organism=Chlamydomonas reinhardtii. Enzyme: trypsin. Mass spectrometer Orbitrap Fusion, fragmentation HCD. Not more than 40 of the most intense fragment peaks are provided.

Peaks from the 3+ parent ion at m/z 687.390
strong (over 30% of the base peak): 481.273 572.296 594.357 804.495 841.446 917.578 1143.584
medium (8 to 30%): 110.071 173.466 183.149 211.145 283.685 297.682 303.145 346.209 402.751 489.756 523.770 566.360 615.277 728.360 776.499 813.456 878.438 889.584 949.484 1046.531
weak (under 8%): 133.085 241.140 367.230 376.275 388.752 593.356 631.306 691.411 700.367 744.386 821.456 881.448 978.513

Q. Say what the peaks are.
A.
m/z 303.145: y2
m/z 878.438: y7
m/z 949.484: y8
m/z 1046.531: y9
m/z 523.770: y9++
m/z 1143.584: y10
m/z 572.296: y10++
m/z 367.230: b1
m/z 481.273: b2
m/z 241.140: b2++
m/z 594.357: b3
m/z 297.682: b3++
m/z 691.411: b4
m/z 346.209: b4++
m/z 804.495: b5
m/z 402.751: b5++
m/z 917.578: b6
m/z 566.360: a3
m/z 776.499: a5
m/z 889.584: a6
m/z 183.149: internal IP-CO
m/z 211.145: internal IP
m/z 615.277: internal PPAGYE
m/z 631.306: internal PAGYEL
m/z 110.071: immonium H

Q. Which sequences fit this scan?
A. {"[TMT6plex]-HNIPLIPPAGYELLHF": "very high"}